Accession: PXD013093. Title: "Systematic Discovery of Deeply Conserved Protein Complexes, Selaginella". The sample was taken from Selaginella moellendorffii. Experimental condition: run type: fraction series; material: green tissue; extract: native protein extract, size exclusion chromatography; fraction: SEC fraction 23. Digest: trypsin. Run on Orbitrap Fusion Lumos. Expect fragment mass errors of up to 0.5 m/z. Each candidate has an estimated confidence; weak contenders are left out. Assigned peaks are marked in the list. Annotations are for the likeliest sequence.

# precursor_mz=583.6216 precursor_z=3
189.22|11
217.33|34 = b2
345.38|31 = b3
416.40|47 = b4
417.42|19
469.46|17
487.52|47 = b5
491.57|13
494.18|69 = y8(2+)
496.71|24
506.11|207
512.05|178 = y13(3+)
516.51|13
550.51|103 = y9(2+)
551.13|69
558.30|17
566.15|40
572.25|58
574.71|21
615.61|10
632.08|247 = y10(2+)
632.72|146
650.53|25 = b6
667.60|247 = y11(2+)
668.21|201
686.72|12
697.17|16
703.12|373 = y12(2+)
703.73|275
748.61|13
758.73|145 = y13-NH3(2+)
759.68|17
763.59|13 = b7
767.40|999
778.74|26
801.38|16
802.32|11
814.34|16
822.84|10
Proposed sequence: SEQAAYLNWAVHGFR [0.99]
Mods: none
Mass error: -0.0 ppm
Share of listed intensity explained: 41%
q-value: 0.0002
Observed mass: 1747.843 Da